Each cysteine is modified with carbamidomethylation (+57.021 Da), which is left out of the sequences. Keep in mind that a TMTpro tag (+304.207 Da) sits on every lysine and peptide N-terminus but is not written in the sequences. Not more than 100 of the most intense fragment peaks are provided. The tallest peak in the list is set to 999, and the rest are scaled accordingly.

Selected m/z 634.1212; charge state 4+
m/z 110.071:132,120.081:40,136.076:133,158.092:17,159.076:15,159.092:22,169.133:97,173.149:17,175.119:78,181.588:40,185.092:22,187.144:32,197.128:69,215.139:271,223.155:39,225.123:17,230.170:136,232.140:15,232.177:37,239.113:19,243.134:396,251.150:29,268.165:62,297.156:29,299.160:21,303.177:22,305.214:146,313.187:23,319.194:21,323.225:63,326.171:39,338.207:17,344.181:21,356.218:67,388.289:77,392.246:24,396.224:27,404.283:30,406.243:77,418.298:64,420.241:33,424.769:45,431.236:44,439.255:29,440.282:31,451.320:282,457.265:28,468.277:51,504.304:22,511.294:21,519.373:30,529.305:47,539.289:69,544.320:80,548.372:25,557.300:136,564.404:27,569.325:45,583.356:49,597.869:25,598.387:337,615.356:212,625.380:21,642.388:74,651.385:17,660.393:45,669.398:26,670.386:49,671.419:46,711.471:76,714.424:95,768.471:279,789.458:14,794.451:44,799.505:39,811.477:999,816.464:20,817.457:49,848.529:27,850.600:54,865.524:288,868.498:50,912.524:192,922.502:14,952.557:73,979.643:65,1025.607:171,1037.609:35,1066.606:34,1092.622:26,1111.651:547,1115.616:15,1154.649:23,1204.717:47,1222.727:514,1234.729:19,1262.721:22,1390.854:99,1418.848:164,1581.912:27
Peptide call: KLEEGGPVYSPPAQVVVR
How sure: 99%
Mods: only the fixed ones | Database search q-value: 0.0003 | Protein: Mitochondrial proton/calcium exchanger protein (Letm1, Q9Z2I0) | Location: 132-149 | Protein's organism: Mus musculus | Stretches of unproven order: K1-L2, E4-G5, A13-V17
Assignments: 136.076 [immonium Y] | 158.092 [y1-NH3] | 175.119 [y1] | 297.156 [int. PAQ] | 305.214 [tag ion] | 396.224 [int. PAQV] | 583.356 [b5++] | 651.385 [b7-H2O++] | 660.393 [b7++] | 671.419 [y6] | 768.471 [y7] | 850.600 [b2] | 865.524 [y8] | 952.557 [y9] | 979.643 [b3] | 1115.616 [y10] | 1204.717 [b6-H2O] | 1222.727 [b6] | 1390.854 [a8] | 1418.848 [b8] | 1581.912 [b9]

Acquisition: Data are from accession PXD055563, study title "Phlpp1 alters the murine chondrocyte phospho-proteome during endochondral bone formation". Taxon: Mus musculus. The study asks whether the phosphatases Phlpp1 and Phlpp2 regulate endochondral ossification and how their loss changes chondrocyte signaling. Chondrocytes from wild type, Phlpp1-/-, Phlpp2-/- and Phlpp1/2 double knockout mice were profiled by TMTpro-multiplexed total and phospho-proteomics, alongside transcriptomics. Conditions of this sample: material: chondrocytes; extract: total protein (unenriched); fraction: 07. For digestion, trypsin was used. The experiment used Orbitrap Fusion Lumos as its mass spectrometer.